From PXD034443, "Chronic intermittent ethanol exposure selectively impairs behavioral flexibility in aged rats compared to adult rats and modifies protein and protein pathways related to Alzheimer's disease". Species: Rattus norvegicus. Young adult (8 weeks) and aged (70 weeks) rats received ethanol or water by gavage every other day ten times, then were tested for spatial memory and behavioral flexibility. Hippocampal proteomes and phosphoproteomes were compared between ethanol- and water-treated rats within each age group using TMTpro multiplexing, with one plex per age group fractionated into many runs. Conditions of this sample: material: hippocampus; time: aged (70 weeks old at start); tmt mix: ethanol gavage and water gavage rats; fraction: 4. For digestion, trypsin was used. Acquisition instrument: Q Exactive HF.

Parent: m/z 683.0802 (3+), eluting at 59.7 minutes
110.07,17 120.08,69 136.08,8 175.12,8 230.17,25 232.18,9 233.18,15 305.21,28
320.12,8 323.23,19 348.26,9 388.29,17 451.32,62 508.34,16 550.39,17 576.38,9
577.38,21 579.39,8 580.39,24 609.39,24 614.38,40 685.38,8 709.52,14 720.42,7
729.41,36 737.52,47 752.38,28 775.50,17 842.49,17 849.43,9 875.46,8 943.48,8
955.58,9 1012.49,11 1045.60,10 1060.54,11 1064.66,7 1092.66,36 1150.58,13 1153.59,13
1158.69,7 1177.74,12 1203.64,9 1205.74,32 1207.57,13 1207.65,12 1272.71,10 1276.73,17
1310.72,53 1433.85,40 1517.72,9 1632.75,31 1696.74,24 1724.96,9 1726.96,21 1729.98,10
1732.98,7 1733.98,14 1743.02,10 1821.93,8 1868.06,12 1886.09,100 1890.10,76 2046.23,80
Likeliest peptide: (+304.21)-K(+304.21)PEELIDYK(+304.21) (high, 99%)
PTMs: a TMTpro tag on the N-terminus, a TMTpro tag on K1 and a TMTpro tag on K9
Molecular formula: C76[13C]21H158N14[15N]6O26
Precursor error: +0.2 ppm
Cleavages seen: 6 of 8
Precursor neutral mass: 2046.219 Da
Residues whose order the peaks leave open: P2-E4
Fragment assignments:
Y immonium	136.08
intact tag	305.21
y(1)+	451.32
y(2)+	614.38
a(1)+	709.52
y(3)+	729.41
b(1)+	737.52
y(4)+	842.49
y(5)+	955.58
a(4)+	1064.66
b(4)+	1092.66
a(5)+	1177.74
b(5)+	1205.74
y(8)+	1310.72
b(7)+	1433.85